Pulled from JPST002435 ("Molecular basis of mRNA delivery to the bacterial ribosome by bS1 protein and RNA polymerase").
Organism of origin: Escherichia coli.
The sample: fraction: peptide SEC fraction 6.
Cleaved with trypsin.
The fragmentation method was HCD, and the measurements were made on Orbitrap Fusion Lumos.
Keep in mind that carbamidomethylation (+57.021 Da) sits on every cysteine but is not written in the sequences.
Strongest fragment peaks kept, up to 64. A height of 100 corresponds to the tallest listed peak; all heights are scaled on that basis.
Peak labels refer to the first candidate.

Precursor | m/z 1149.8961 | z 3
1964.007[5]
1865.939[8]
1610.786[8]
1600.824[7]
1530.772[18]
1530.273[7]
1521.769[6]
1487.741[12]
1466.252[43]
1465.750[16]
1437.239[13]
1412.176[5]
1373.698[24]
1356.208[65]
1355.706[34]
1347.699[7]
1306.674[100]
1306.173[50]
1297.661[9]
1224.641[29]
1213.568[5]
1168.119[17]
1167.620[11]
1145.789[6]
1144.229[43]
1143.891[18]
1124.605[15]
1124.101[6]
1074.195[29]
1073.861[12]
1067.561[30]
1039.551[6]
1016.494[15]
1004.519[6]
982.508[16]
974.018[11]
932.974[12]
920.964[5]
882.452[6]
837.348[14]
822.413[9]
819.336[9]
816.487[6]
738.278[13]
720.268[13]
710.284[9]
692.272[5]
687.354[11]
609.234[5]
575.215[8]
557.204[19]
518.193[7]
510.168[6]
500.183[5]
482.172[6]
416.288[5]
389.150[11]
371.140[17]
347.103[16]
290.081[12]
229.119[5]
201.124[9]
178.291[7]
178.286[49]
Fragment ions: 201.124: a2, 229.119: b2, 290.081: int(CE), 347.103: int(CEG), 371.140: b3-H2O, 389.150: b3, 416.288: y4, 500.183: b4-H2O, 510.168: int(CEGY), 518.193: b4, 557.204: b5-H2O, 575.215: b5, 687.354: y13++, 710.284: a6, 720.268: b6-H2O, 738.278: b6, 819.336: b7-H2O, 822.413: y8, 837.348: b7, 882.452: y16++, 932.974: y17++, 982.508: y18++, 1016.494: y10, 1067.561: y20++, 1073.861: y29+++, 1074.195: y29+++ iso1, 1124.101: y21++, 1124.605: y21++ iso1, 1143.891: parent-H2O+++, 1144.229: parent-NH3+++, 1167.620: y22++, 1168.119: y22++ iso1, 1224.641: y23++, 1297.661: y24-NH3++, 1306.173: y24++, 1306.674: y24++ iso1, 1355.706: y25++, 1356.208: y25++ iso1, 1373.698: y13, 1437.239: y26++, 1465.750: y27++, 1466.252: y27++ iso1, 1487.741: y14, 1521.769: y28-NH3++, 1530.273: y28++, 1530.772: y28++ iso1, 1600.824: y15, 1964.007: y18
Peptide call: EVCEGYVYNSIGIVTYLNPFIGHHN(-nh3)GDIVGK [70%]
Measured neutral mass: 3446.666 Da